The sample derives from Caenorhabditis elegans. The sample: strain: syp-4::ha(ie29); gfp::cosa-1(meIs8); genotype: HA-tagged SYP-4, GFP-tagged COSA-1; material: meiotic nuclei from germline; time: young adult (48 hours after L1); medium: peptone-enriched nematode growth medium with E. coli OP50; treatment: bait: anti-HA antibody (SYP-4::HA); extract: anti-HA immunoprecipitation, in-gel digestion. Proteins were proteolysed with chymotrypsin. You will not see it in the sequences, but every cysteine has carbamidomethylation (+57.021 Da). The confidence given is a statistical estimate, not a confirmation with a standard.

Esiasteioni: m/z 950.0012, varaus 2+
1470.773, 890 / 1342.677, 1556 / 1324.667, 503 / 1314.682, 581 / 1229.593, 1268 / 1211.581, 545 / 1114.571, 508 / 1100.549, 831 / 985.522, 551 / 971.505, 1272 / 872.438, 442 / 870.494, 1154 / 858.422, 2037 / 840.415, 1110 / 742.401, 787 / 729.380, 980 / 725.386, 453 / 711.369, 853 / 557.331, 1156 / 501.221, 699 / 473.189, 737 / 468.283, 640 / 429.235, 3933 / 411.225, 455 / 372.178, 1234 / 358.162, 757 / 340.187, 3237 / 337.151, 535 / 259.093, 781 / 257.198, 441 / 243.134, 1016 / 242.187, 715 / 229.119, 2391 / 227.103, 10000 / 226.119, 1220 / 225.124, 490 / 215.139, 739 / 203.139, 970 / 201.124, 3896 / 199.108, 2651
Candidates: {"DLEDKKEIEELKPEIA": "99%"}
Molecular formula: C83H139N19O31
Monoisotopic mass: 1897.9884 Da
Matched intensity: 90%
Protein match: Small ribosomal subunit protein RACK1 (rack-1, Q21215)
Protein positions: 266-281
Taxon: Caenorhabditis elegans
Peptide ends: one end was not made by the enzyme
Order not shown by the fragments: D1-L2, P13-E14, I15-A16
Peak annotations: 199.11 internal-PE-CO, 201.12 a2, 203.14 y2, 215.14 internal-LE-CO, 225.12 internal-LE-H2O, 227.10 internal-PE, 229.12 b2, 242.19 internal-LK, 243.13 internal-LE, 257.20 internal-KK, 259.09 internal-EE, 340.19 internal-PEI, 358.16 b3, 372.18 internal-EIE, 411.23 y4-H2O, 429.24 y4, 468.28 internal-ELKP, 473.19 b4, 501.22 internal-EIEE, 557.33 y5, 711.37 b6-H2O, 729.38 b6, 840.42 b7-H2O, 858.42 b7, 971.51 b8, 1100.55 b9, 1211.58 b10-H2O, 1229.59 b10, 1314.68 a11, 1324.67 b11-H2O, 1342.68 b11, 1470.77 b12